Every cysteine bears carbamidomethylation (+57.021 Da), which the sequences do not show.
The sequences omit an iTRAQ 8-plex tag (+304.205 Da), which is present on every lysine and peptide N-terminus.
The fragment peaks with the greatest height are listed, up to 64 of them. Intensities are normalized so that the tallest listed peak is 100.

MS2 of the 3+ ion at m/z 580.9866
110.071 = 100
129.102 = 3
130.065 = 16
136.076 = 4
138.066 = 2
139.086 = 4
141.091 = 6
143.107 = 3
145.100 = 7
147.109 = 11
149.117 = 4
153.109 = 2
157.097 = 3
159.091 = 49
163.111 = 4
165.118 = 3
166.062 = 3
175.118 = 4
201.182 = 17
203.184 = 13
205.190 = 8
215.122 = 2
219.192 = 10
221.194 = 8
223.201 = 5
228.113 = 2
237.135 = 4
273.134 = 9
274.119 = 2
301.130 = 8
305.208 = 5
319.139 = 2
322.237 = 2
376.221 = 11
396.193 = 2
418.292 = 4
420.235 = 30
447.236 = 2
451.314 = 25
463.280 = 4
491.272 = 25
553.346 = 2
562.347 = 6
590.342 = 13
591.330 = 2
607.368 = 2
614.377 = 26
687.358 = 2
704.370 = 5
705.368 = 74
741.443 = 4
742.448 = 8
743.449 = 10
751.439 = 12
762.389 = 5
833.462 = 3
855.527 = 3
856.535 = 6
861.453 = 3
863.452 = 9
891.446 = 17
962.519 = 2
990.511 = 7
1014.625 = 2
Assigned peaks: immonium H (110.071), immonium Y (136.076), immonium W (159.091), internal VH (237.135), internal HY-CO (273.134), internal HY (301.130), cleaved tag (305.208), y3++ (376.221), b1+ (420.235), y1+ (451.314), a2+ (463.280), b2+ (491.272), a3+ (562.347), b3+ (590.342), y2+ (614.377), b4-H2O+ (687.358), b4+ (705.368), y3+ (751.439), a5+ (863.452), b5+ (891.446), a6+ (962.519), b6+ (990.511)
Plausible peptides:
1) DAVDWVHYK (very high)
Calculated monoisotopic mass: 1739.9456 Da
Precursor mass error: -4.4 ppm
Matched intensity: 68%
Bonds covered: 8 of 8
Precursor neutral mass: 1739.938 Da

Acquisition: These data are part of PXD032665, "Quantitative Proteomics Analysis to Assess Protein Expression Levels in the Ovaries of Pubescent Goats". The biological material was derived from Capra hircus. Conditions of this sample: strain: Anhui white goat; material: ovary; itraq mix: prepubertal and pubertal ovaries. The digesting enzyme was trypsin. Instrument of acquisition: Q Exactive HF.